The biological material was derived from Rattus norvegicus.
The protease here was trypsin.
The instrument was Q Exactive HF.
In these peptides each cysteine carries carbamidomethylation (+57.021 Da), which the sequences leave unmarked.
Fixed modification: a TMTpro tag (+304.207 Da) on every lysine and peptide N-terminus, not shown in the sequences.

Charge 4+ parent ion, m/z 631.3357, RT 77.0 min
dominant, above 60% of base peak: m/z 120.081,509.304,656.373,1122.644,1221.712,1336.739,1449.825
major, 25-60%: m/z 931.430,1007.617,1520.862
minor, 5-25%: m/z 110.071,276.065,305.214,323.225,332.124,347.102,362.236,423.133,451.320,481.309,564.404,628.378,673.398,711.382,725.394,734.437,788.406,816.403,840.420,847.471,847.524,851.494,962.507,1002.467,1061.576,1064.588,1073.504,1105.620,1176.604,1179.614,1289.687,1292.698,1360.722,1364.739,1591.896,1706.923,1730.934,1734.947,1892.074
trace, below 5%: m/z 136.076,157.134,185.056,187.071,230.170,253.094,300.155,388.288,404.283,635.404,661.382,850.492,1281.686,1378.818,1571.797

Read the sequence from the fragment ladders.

Precursor neutral mass is 2521.314 Da (m/z 631.3357, charge state 4+).

y series, C-terminal end first, starting from the mass of water plus a proton (19.018):
y1 451.320: +432.302 = K(+304.21)
y 1007.617: +556.297 = residues not identified by this step
y 1122.644: +115.027 = D
y 1221.712: +99.068 = V
y 1336.739: +115.027 = D
y 1449.825: +113.086 = L/I
y 1520.862: +71.037 = A
y 1591.896: +71.034 = A
y 1706.923: +115.027 = D
Last y ion to whole peptide (MH+): 815.40 = residues not identified by this step

b ions, from the N-terminus, starting at a proton (1.007):
b1 362.236: +361.229 = G with the terminal +304.21
b2 509.304: +147.068 = F
b3 656.373: +147.069 = F
b4 816.403: +160.030 = C(+57.02)
b5 931.430: +115.027 = D
b6 1002.467: +71.037 = A
b7 1073.504: +71.037 = A

Sequence with mass gaps: GFFCDAALDVD{556.297}K. L = Leu or Ile.

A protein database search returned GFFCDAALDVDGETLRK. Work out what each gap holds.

GETLR weighs 556.297, for the gap of 556.297.
Whole peptide: calculated 2521.313 Da, measured 2521.314.

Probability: 98%
Ions assigned: 120.081 (immonium F); 187.071 (int(DA)); 276.065 (int(CD)); 300.155 (int(ALD)); 305.214 (tag ion); 347.102 (int(CDA)); 362.236 (b1); 423.133 (int(FCD)); 451.320 (y1); 481.309 (a2); 509.304 (b2); 628.378 (a3); 656.373 (b3); 788.406 (a4); 816.403 (b4); 931.430 (b5); 1002.467 (b6); 1007.617 (y6); 1073.504 (b7); 1105.620 (y7-NH3); 1122.644 (y7); 1221.712 (y8); 1336.739 (y9); 1449.825 (y10); 1520.862 (y11); 1591.896 (y12); 1706.923 (y13)